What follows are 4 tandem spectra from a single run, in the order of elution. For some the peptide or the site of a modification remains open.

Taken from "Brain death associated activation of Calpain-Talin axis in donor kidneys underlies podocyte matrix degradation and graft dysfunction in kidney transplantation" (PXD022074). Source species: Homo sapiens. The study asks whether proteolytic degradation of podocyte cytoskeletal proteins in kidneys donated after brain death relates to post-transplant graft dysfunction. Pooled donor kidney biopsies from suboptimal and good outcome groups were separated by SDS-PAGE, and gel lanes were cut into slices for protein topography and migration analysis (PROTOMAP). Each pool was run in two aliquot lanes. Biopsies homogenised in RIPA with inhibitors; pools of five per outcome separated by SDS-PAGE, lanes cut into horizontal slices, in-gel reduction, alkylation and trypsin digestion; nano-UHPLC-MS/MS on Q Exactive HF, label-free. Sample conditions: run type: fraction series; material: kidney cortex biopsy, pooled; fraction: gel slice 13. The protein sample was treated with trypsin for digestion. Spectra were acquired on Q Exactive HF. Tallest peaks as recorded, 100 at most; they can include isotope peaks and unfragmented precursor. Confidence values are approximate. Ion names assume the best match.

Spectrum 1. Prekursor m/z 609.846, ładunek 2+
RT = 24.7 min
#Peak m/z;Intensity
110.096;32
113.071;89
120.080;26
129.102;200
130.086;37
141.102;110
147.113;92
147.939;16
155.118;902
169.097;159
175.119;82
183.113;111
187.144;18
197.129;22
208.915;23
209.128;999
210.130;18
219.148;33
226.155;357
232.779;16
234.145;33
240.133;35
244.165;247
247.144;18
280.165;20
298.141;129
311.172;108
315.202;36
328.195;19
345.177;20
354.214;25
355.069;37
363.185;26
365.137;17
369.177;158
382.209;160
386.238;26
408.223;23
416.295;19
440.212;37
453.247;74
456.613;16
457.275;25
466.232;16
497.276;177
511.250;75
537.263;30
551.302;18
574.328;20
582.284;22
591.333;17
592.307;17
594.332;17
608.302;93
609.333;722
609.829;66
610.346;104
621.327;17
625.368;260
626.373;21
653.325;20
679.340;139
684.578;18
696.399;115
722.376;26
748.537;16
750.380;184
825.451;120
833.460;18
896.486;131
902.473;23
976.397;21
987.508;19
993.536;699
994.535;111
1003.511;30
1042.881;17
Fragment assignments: no ion series assigned
Potential peptides: unknown

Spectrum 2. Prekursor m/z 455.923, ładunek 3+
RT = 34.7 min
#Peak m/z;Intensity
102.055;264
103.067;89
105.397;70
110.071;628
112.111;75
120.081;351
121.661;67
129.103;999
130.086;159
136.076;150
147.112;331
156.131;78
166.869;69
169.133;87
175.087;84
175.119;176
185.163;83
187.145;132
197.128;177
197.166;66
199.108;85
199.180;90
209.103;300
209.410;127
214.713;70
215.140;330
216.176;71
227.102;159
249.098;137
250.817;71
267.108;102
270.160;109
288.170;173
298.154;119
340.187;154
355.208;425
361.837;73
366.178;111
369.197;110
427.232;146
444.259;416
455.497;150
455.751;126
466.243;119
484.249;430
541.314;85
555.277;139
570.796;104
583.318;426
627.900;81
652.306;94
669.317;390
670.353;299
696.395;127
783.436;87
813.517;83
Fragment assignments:
  147.112 y1 +K
  355.208 y3 +HA
  484.249 y4 +E
  583.318 y5 +V
  696.395 y6 +L
  444.259 b3 +KW[Oxidation]L
  541.314 b4 +P
  670.353 b5 +E
  783.436 b6 +L
  129.103 y1-H2O
  130.086 y1-NH3
  466.243 y4-H2O
  340.187 y6-NH3 2+
  427.232 b3-NH3
  366.178 VEH internal
  102.055 immonium E
  110.071 immonium H
Potential peptides:
  KW[Oxidation]LPELVEHAK - fair

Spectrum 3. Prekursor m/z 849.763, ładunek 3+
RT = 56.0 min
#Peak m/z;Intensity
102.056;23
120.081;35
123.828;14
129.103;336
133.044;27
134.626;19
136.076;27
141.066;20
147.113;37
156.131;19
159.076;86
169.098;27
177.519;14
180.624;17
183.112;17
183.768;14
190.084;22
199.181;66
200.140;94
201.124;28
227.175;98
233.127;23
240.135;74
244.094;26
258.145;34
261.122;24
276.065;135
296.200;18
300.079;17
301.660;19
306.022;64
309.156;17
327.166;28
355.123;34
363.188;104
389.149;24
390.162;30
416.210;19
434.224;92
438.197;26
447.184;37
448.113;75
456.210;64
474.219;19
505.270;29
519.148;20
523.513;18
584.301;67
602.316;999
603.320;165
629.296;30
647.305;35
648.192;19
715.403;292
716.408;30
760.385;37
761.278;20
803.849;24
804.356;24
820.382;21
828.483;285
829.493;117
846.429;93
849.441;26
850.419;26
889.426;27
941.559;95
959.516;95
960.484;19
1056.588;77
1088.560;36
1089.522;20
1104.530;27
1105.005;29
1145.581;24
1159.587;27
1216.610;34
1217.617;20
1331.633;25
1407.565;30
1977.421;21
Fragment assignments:
  147.113 y1 +K
  363.188 y3 +SE
  434.224 y4 +A
  505.270 y5 +A
  602.316 y6 +P
  301.660 y6 2+
  715.403 y7 +I
  828.483 y8 +L
  941.559 y9 +I
  1056.588 y10 +D
  1216.610 y11 +C[Carbamidomethyl]
  200.140 b2 +AK
  846.429 b8
  959.516 b9 +L
  1088.560 b10 +E
  1159.587 b11 +A
  1331.633 b12 +D[Carbamidomethyl]
  803.849 b14 2+ +C[Carbamidomethyl]D
  129.103 y1-H2O
  258.145 y2-H2O
  416.210 y4-H2O
  584.301 y6-H2O
  183.112 b2-NH3
  629.296 b6-NH3
  141.066 AS-H2O internal
  159.076 AS internal
  169.098 PA internal
  199.181 IL-CO internal
  201.124 SI internal
  227.175 IL internal
  233.127 PY-CO internal
  240.135 PAA internal
  244.094 AD[Carbamidomethyl] internal
  261.122 PY internal
  276.065 C[Carbamidomethyl]D internal
  327.166 PAAS internal
  389.149 C[Carbamidomethyl]DI internal
  390.162 PYE internal
  447.184 PYEG internal
  448.113 D[Carbamidomethyl]C[Carbamidomethyl]D internal
  456.210 PAASE internal
  519.148 AD[Carbamidomethyl]C[Carbamidomethyl]D internal
  647.305 PYEGSI internal
  102.056 immonium E
  133.044 immonium C(cam)
  136.076 immonium Y
  603.320 y6 iso1
  716.408 y7 iso1
  804.356 b14 2+ iso1
  829.493 y8 iso1
  1217.617 y11 iso1
Potential peptides:
  AKPYEGSILEAD[Carbamidomethyl]C[Carbamidomethyl]DILIPAASEK - fair
  AKPYEGSILE[Carbamidomethyl]ADC[Carbamidomethyl]DILIPAASEK - speculative
The peaks do not settle the modification site.

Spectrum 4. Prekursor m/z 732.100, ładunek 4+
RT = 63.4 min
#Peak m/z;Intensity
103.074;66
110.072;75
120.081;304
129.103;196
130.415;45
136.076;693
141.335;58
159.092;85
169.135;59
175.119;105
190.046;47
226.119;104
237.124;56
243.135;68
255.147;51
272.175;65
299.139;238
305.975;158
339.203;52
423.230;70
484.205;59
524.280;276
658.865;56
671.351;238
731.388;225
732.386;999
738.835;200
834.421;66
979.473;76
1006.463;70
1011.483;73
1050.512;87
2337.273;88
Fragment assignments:
  175.119 y1 +R
  423.230 y3 +FT
  524.280 y4 +T
  671.351 y5 +F
  834.421 y6 +Y
  1006.463 y8 +GD
  1050.512 b9-H2O
  738.835 b13-H2O 2+
  979.473 b18-H2O 2+
  299.139 a2
  484.205 PVDGD internal
  110.072 immonium H
  120.081 immonium F
  136.076 immonium Y
  159.092 immonium W
Potential peptides:
  YYAGWADKIHGMTIPVDGDYFTFTR at M+1 - good
Modifications: none; Elemental formula: C137H190N32O38S; Matched intensity: 52%; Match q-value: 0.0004; Species: Homo sapiens